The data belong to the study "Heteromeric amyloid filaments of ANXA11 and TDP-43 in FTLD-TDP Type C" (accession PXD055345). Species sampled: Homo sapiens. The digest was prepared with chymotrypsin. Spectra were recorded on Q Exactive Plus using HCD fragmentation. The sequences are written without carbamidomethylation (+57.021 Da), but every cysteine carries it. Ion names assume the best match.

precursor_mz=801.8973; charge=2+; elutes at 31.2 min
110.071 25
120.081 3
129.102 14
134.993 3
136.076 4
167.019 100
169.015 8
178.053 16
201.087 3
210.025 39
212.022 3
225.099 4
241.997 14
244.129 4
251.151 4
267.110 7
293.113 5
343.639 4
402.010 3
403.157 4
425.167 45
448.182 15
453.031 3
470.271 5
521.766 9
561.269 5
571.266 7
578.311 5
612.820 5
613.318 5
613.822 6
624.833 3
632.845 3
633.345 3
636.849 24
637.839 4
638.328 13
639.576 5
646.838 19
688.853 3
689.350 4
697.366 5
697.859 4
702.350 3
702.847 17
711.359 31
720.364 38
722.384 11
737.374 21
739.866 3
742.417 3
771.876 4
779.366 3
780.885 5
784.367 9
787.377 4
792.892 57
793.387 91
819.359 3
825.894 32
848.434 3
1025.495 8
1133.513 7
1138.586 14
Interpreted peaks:
* 448.182 = y3 +HEY
* 561.269 = y4 +I
* 1133.513 = y9
* 737.374 = y12 2+ +AIR
* 201.087 = b2 +EA
* 470.271 = b4 +IR
* 521.766 = b9 2+
* 578.311 = b10 2+ +I
* 646.838 = b11 2+ +H
* 711.359 = b12 2+ +E
* 293.113 = y2-H2O
* 1025.495 = b9-NH3
* 1138.586 = b10-NH3
* 637.839 = b11-H2O 2+
* 638.328 = b11-NH3 2+
* 702.350 = b12-H2O 2+
* 702.847 = b12-NH3 2+
* 792.892 = p-H2O 2+
* 793.387 = p-NH3 2+
* 251.151 = int(IH)
* 267.110 = int(HE)
* 110.071 = immonium H
* 136.076 = immonium Y
Likeliest peptide: EAIRASREEIHEY - 99%
Modified residues: none
Mass error: +0.2 ppm
Share of listed intensity explained: 45%
Bond coverage: 7 of 12
Protein: Alpha-internexin (INA, Q16352)
Taxon: Homo sapiens
Cleavage: one end was not made by the enzyme
Order not fixed by the main ion series: I3-R4, A5-E9